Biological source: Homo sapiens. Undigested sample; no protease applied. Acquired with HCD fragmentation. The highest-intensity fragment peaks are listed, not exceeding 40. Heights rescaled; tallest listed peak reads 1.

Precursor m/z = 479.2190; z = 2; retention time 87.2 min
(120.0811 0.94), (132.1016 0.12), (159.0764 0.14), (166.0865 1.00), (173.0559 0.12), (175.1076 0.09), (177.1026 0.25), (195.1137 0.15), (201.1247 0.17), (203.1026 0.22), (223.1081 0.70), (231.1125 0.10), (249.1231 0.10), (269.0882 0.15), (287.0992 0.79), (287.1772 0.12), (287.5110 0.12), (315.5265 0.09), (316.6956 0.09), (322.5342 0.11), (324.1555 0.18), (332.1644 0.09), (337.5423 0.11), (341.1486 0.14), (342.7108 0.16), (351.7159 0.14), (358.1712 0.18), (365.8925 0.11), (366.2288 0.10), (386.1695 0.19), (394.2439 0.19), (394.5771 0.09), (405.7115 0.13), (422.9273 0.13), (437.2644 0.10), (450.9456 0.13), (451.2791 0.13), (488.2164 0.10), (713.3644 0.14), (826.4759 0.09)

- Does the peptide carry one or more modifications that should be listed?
  No, there is none to report.

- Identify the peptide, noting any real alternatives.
  DGNVFTTGF
ID confidence: 0.99

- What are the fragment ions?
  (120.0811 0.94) imm. F, (132.1016 0.12) ?, (159.0764 0.14) int(TG), (166.0865 1.00) y1, (173.0559 0.12) b2, (175.1076 0.09) int(TT-CO), (177.1026 0.25) ?, (195.1137 0.15) ?, (201.1247 0.17) ?, (203.1026 0.22) int(TT), (223.1081 0.70) y2, (231.1125 0.10) int(FT-H2O), (249.1231 0.10) int(FT), (269.0882 0.15) b3-H2O, (287.0992 0.79) b3, (287.1772 0.12) ?, (287.5110 0.12) ?, (315.5265 0.09) ?, (316.6956 0.09) ?, (322.5342 0.11) ?, (324.1555 0.18) y3, (332.1644 0.09) ?, (337.5423 0.11) ?, (341.1486 0.14) ?, (342.7108 0.16) ?, (351.7159 0.14) ?, (358.1712 0.18) a4, (365.8925 0.11) ?, (366.2288 0.10) ?, (386.1695 0.19) b4, (394.2439 0.19) ?, (394.5771 0.09) ?, (405.7115 0.13) ?, (422.9273 0.13) ?, (437.2644 0.10) ?, (450.9456 0.13) ?, (451.2791 0.13) ?, (488.2164 0.10) ?, (713.3644 0.14) ?, (826.4759 0.09) ?

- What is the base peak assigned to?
  The ion y1 accounts for m/z 166.0865: the last residue (F), charge 1+.

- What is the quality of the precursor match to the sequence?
  The calculated m/z equals 479.2193; accordingly, the error equals -0.5 ppm.